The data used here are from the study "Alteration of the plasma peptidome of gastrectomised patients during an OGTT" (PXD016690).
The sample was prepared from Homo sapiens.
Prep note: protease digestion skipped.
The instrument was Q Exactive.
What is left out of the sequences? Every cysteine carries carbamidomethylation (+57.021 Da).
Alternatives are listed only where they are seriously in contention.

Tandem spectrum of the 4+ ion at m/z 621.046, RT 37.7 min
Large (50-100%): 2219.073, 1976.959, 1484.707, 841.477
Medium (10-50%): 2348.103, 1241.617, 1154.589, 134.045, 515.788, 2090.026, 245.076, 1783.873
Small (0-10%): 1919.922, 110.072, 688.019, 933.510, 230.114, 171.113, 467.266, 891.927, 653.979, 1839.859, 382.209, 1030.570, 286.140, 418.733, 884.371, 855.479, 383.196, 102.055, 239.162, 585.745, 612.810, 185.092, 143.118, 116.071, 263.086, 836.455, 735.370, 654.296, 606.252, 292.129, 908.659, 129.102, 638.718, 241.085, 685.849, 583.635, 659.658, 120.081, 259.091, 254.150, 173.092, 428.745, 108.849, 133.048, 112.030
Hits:
- RSLDRNLPSDSQDLGQHGLEED, 0.99
Explained intensity: 70%
Backbone bonds with an ion: 11 of 21
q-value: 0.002
Assigned peaks:
102.055 immonium E
110.072 immonium H
134.045 y(1)+
143.118 int(LG-CO)
171.113 int(LG)
185.092 int(PS)
245.076 y(2)-H2O+
259.091 int(EE)
263.086 y(2)+
286.140 int(DLG)
659.658 b(18)+++
855.479 b(7)+
884.371 y(8)+
891.927 b(16)++
1154.589 b(10)+
1241.617 b(11)+
1484.707 b(13)+
1919.922 b(17)+
1976.959 b(18)+
2090.026 b(19)+
2219.073 b(20)+
2348.103 b(21)+